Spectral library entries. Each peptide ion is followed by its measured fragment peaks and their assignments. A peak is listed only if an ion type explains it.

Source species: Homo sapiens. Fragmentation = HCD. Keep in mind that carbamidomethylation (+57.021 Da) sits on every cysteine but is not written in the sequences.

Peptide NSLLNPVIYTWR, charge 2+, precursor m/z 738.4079
<peak mz="136.076" i="23"/> "immonium Y",<peak mz="175.119" i="5"/> "y(1)",<peak mz="200.139" i="4"/> "int(LN-CO)",<peak mz="201.123" i="4"/> "int(SL)",<peak mz="202.083" i="17"/> "b(2)",<peak mz="227.176" i="4"/> "int(LL)",<peak mz="228.134" i="9"/> "int(LN)",<peak mz="287.173" i="5"/> "a(3)",<peak mz="297.158" i="18"/> "b(3)-H2O",<peak mz="298.139" i="5"/> "b(3)-NH3"
<peak mz="315.167" i="54"/> "b(3)",<peak mz="428.251" i="9"/> "b(4)",<peak mz="462.244" i="5"/> "y(3)",<peak mz="525.272" i="4"/> "b(5)-NH3",<peak mz="625.310" i="16"/> "y(4)",<peak mz="837.468" i="4"/> "y(6)",<peak mz="934.515" i="100"/> "y(7)",<peak mz="1048.560" i="65"/> "y(8)",<peak mz="1161.644" i="31"/> "y(9)"
Probability: 0.99

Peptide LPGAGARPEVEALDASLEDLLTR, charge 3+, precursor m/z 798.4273
<peak mz="175.119" i="25"/> "y(1)",<peak mz="183.150" i="39"/> "a(2)",<peak mz="201.124" i="21"/> "int(SL)",<peak mz="211.144" i="40"/> "b(2)",<peak mz="502.336" i="32"/> "y(4)",<peak mz="539.287" i="31"/> "b(11) 2+",<peak mz="574.807" i="55"/> "b(12) 2+",<peak mz="617.361" i="48"/> "y(5)",<peak mz="688.862" i="55"/> "b(14) 2+",<peak mz="746.404" i="96"/> "y(6)"
<peak mz="859.489" i="55"/> "y(7)",<peak mz="946.523" i="100"/> "y(8)",<peak mz="1017.559" i="70"/> "y(9)",<peak mz="1028.041" i="27"/> "y(19) 2+",<peak mz="1092.070" i="84"/> "y(21) 2+",<peak mz="1132.585" i="92"/> "y(10)",<peak mz="1140.597" i="37"/> "y(22) 2+",<peak mz="1148.608" i="42"/> "b(12)"
Probability: 0.99